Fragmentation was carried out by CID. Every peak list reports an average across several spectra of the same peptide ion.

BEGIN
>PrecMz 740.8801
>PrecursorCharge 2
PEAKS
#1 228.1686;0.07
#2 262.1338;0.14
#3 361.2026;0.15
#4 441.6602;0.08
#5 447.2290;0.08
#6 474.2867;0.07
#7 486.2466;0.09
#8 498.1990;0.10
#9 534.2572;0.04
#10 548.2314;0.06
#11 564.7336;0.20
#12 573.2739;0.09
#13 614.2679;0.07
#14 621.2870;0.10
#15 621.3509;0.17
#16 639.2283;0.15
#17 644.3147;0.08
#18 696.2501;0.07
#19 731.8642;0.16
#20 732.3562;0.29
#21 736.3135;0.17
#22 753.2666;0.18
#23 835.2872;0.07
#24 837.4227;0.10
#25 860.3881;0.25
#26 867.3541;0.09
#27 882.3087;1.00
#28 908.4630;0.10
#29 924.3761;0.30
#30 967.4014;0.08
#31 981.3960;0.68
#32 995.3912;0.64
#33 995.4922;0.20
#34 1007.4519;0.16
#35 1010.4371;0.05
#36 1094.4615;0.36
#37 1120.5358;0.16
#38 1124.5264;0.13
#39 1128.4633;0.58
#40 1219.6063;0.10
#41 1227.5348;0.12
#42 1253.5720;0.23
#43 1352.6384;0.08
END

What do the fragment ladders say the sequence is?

Neutral precursor mass: 1479.746 Da, from m/z 740.8801 at charge 2+.

Reading from the C-terminal end, the y series starts at water plus a proton (19.018):
y2 262.1338: +243.1160 = possibly D + K, or G + W, or R + S
y3 361.2026: +99.0688 = V
y4 474.2867: +113.0841 = L/I
y5 621.3509: +147.0642 = F
y7 837.4227: +216.0718 = possibly D + T, or E + S
y8 908.4630: +71.0403 = A
y9 995.4922: +87.0292 = S
y10 1124.5264: +129.0342 = E
y11 1253.5720: +129.0456 = E
y12 1352.6384: +99.0664 = V
Last y ion to MH+: 128.11 = K

b series, reading in from the N-terminus, initial value a proton (1.007):
b2 228.1686: +227.1613 = possibly K + V
b4 486.2466: +258.0780 = a mass that would fit E + E
b5 573.2739: +87.0273 = S
b6 644.3147: +71.0408 = A
b8 860.3881: +216.0734 = possibly C + L/I, or D + T, or E + S
b9 1007.4519: +147.0638 = F
b10 1120.5358: +113.0839 = L/I
b11 1219.6063: +99.0705 = V
Going from the last b ion to the whole peptide (MH+ minus water): 243.14 = possibly D + K, or R + S

Partial sequence: KVEESA(216.0734 Da)FLV(243.1160 Da). I and L are not distinguished.

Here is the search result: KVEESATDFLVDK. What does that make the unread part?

216.0734: TD, 216.075 by calculation
243.1160: DK, 243.122 by calculation
Peptide mass: 1479.746 Da (calculated).

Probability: 0.99
Fragment ions: 732.3562 is parent-NH3++ | 860.3881 is b8+ | 1253.5720 is y11+ | 995.4922 is y9+ | 621.3509 is y5+ | 731.8642 is parent-H2O++ | 1007.4519 is b9+ | 1120.5358 is b10+ | 361.2026 is y3+ | 262.1338 is y2+ | 1124.5264 is y10+ | 908.4630 is y8+ | 1219.6063 is b11+ | 837.4227 is y7+ | 486.2466 is b4+ | 573.2739 is b5+ | 644.3147 is b6+ | 1352.6384 is y12+ | 474.2867 is y4+ | 228.1686 is b2+